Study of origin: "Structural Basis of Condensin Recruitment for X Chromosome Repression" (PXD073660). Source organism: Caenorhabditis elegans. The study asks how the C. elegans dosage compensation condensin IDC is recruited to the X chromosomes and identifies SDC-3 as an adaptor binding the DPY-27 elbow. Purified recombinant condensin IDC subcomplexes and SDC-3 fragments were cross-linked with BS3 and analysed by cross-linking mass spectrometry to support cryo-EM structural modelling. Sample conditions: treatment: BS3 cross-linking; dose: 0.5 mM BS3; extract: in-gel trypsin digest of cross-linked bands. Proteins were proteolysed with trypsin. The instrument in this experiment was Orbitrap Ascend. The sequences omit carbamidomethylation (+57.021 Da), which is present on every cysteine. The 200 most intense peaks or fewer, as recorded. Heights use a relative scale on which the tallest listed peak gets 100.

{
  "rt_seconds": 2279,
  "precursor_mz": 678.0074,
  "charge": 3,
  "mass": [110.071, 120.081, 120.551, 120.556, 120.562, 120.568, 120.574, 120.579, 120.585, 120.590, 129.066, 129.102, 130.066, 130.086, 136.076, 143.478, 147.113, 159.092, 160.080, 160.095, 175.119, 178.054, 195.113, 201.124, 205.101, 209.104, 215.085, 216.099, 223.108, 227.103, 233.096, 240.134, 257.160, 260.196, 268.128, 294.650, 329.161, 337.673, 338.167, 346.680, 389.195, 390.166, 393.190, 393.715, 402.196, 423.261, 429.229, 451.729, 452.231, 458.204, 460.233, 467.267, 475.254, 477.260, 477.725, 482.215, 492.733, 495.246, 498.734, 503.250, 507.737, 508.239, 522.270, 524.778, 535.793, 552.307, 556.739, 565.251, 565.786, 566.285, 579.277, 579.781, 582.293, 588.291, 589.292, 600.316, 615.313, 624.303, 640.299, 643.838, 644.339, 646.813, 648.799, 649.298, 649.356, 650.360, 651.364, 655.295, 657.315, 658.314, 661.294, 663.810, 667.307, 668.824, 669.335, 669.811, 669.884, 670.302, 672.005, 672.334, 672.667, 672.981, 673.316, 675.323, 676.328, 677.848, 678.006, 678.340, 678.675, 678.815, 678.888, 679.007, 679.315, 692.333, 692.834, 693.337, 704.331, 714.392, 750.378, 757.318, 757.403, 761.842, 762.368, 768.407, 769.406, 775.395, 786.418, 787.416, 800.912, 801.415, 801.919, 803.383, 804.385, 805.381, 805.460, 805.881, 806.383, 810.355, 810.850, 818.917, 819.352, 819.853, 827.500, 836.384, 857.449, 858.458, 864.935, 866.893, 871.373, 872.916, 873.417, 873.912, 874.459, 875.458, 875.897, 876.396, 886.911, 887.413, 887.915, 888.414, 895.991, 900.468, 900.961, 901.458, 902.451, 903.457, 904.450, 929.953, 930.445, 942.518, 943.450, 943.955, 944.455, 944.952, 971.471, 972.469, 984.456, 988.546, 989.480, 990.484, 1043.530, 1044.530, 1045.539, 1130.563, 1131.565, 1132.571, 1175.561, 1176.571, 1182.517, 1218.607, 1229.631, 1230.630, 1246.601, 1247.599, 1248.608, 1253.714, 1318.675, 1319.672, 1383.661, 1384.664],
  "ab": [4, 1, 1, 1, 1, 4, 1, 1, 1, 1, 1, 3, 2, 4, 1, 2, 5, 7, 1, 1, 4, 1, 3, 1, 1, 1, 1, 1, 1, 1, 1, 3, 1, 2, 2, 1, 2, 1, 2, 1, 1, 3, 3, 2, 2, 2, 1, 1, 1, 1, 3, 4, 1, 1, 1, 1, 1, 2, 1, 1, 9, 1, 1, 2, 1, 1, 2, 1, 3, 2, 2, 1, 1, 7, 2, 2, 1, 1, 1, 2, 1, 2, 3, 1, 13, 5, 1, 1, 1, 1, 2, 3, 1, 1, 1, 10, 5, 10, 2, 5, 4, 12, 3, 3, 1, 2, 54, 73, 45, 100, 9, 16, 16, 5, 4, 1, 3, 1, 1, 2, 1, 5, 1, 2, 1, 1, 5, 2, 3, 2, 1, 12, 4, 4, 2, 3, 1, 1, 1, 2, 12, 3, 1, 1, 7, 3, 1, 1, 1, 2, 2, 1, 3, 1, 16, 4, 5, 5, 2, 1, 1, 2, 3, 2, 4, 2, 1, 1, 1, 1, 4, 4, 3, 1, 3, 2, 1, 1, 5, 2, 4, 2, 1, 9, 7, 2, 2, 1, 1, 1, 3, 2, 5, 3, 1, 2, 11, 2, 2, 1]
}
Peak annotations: [(110.071, "immonium H"), (129.102, "y1-18"), (130.086, "y1-17"), (136.076, "immonium Y"), (147.113, "y1"), (159.092, "immonium W"), (160.095, "immonium W iso1"), (205.101, "int(MT-28)"), (209.104, "int(AH)"), (215.085, "int(MT-18)"), (216.099, "int(QS)"), (227.103, "int(PE)"), (233.096, "int(MT)"), (260.196, "y2"), (294.650, "b5(2+)"), (329.161, "b6-18(2+)"), (338.167, "b6(2+)"), (389.195, "b3"), (390.166, "int(PEY)"), (393.190, "b7-18(2+)"), (393.715, "y6(2+)"), (402.196, "b7(2+)"), (423.261, "y3"), (429.229, "y7(2+)"), (451.729, "b8(2+)"), (452.231, "b8(2+) iso1"), (460.233, "b4"), (482.215, "int(SWAH)"), (495.246, "b9(2+)"), (503.250, "int(PEYI)"), (522.270, "y8(2+)"), (552.307, "y4"), (565.786, "y9(2+)"), (566.285, "y9(2+) iso1"), (579.277, "b10-18(2+)"), (579.781, "b10-18(2+) iso1"), (582.293, "y15(3+)"), (588.291, "b5"), (589.292, "b5 iso1"), (615.313, "y10(2+)"), (649.356, "y5"), (650.360, "y5 iso1"), (651.364, "y5 iso2"), (657.315, "b6-18"), (672.005, "parent-18(3+)"), (672.334, "parent-17(3+)"), (672.667, "parent-17(3+) iso1"), (675.323, "b6"), (676.328, "b6 iso1"), (678.006, "parent(3+)"), (678.340, "parent(3+) iso1"), (678.675, "parent(3+) iso2"), (679.007, "parent(3+) iso3"), (692.333, "b12(2+)"), (692.834, "b12(2+) iso1"), (693.337, "b12(2+) iso2"), (768.407, "y6-18"), (769.406, "y6-18 iso1"), (786.418, "y6"), (787.416, "y6 iso1"), (803.383, "b7"), (804.385, "b7 iso1"), (805.381, "b7 iso2"), (806.383, "b7 iso3"), (857.449, "y7"), (858.458, "y7 iso1"), (874.459, "a8"), (875.458, "a8 iso1"), (886.911, "b15(2+)"), (887.413, "b15(2+) iso1"), (887.915, "b15(2+) iso2"), (888.414, "b15(2+) iso3"), (902.451, "b8"), (903.457, "b8 iso1"), (929.953, "y16-17(2+)"), (943.450, "b16(2+)"), (943.955, "b16(2+) iso1"), (944.455, "b16(2+) iso2"), (944.952, "b16(2+) iso3"), (971.471, "b9-18"), (972.469, "b9-18 iso1"), (989.480, "b9"), (990.484, "b9 iso1"), (1043.530, "y8"), (1044.530, "y8 iso1"), (1045.539, "y8 iso2"), (1130.563, "y9"), (1131.565, "y9 iso1"), (1132.571, "y9 iso2"), (1175.561, "b10"), (1176.571, "b10 iso1"), (1218.607, "a11"), (1229.631, "y10"), (1230.630, "y10 iso1"), (1246.601, "b11"), (1247.599, "b11 iso1"), (1248.608, "b11 iso2"), (1383.661, "b12"), (1384.664, "b12 iso1")]
Possible peptides:
#1 RMTAQSQVSWAHPEYIK (prob. 99%)
Molecular formula: C90H138N26O26S | Theoretical neutral mass: 2030.9996 Da | Error: +0.4 ppm | Backbone bonds with an ion: 15 of 16 | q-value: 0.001 | Source protein: Zinc finger protein sdc-3 (sdc-3, P34706) | Position in protein: 1963-1979 | Species: Caenorhabditis elegans | Precursor neutral mass: 2031.000 Da | Order taken from the database: R1-M2